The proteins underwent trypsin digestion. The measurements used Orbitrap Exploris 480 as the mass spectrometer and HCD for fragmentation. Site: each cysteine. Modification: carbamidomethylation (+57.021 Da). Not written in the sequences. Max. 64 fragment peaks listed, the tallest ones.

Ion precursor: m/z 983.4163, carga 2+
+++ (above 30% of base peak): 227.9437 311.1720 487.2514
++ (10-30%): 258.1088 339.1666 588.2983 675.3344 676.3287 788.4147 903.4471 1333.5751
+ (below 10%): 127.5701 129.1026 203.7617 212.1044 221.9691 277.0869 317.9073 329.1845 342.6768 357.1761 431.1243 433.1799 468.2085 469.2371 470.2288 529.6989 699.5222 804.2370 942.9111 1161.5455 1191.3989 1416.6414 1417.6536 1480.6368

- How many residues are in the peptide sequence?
  Length: 18 residues.

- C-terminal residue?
  K, lysine.

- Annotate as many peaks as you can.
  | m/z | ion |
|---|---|
| 487.2514 | y4 |
| 588.2983 | y5 |
| 675.3344 | y6 |
| 788.4147 | y7 |
| 903.4471 | y8 |
| 1161.5455 | y10 |
| 1333.5751 | y12 |
| 258.1088 | b3 |
| 357.1761 | b4 |
| 129.1026 | y1-H2O |
| 469.2371 | y4-H2O |
| 470.2288 | y4-NH3 |
| 339.1666 | b4-H2O |
| 468.2085 | b5-H2O |
| 329.1845 | a4 |
| 212.1044 | int PN |
| 277.0869 | int EM(ox) |

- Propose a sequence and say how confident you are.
  EAGVEM(ox)GDEEDLSTPNEK - confident, 99%

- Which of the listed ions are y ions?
  y4, y5, y6, y7, y8, y10 and y12.

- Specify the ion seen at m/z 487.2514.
  m/z 487.2514 is labelled y4, which refers to the last 4 residues (PNEK), charge 1+.

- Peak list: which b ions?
  b3 and b4.